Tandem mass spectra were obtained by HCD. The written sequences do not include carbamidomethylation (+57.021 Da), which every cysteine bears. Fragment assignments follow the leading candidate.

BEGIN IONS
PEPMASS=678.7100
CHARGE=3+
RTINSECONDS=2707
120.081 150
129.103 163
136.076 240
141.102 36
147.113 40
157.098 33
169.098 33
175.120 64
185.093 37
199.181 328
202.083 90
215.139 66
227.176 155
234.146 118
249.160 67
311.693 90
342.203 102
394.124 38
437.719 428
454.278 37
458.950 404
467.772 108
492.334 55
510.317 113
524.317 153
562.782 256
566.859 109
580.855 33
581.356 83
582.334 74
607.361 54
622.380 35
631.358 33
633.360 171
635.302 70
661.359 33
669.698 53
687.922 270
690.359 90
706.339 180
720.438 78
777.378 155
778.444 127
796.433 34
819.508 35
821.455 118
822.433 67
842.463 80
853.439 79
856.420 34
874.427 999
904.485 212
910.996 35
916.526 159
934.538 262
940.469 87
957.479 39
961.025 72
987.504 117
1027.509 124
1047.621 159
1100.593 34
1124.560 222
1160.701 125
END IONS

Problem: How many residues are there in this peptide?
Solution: 19 residues.

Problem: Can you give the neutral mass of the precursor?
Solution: 2033.108 Da, where the mass equals 3 times (m/z − 1.00728).

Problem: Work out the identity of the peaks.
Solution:
y1 147.113
y2 234.146
y6 635.302
y7 706.339
y8 777.378
y9 874.427
y9²⁺ 437.719
y10 987.504
y11 1100.593
y17²⁺ 904.485
y18²⁺ 961.025
b2 227.176
b3 342.203
b8 934.538
b8²⁺ 467.772
b9 1047.621
b9²⁺ 524.317
b10 1160.701
b10²⁺ 580.855
y1-H2O 129.103
y9-H2O 856.420
b8-H2O 916.526
a2 199.181
int. PA-CO 141.102
int. PA 169.098
int. KHLI 492.334

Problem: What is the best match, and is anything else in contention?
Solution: ILDVLDKHLIPAANTGESK - fairly high, 90%

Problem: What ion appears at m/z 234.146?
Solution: That's y2 at m/z 234.146, in other words the last 2 residues (SK), charge 1+.

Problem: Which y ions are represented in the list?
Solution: y1, y2, y6, y7, y8, y9, y10, y11, y17 and y18.